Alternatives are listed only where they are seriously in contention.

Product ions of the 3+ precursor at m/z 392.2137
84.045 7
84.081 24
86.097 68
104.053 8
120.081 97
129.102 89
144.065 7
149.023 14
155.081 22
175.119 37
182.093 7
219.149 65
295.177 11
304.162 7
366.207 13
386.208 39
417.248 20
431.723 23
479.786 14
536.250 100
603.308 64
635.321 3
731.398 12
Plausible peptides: {"QALMKGELER": 0.99}
Elemental formula: C49H87N15O16S; Backbone bonds with an ion: 6 of 9; Organism: Pseudomonas putida; Observed mass: 1173.619 Da
Fragment annotation: 86.097 Imm-L/I | 603.308 y5 | 386.208 precursor-H2O+++ | 175.119 y1 | 84.081 Imm-K-NH3 | 431.723 y7++ | 417.248 y3 | 366.207 y6++ | 731.398 y6 | 295.177 b3-H2O | 104.053 Imm-M | 84.045 Imm-E-H2O | 304.162 y2 | 182.093 b2-H2O

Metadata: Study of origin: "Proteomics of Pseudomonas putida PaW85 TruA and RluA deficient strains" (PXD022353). Species: Pseudomonas putida KT2440. Cells grown in M9 glucose + casamino acids to mid-log (OD580 ~1.0); whole-cell proteome trypsin digested; label-free LC-MS/MS on Agilent 1200 nanoLC with LTQ Orbitrap XL; MaxQuant/Perseus quantification. The sample: strain: PaW85 (KT2440 isogenic); material: whole cells; genotype: wild type; medium: M9 glucose + casamino acids; time: mid-log phase. Proteins were digested with trypsin. MS instrument: LTQ Orbitrap XL.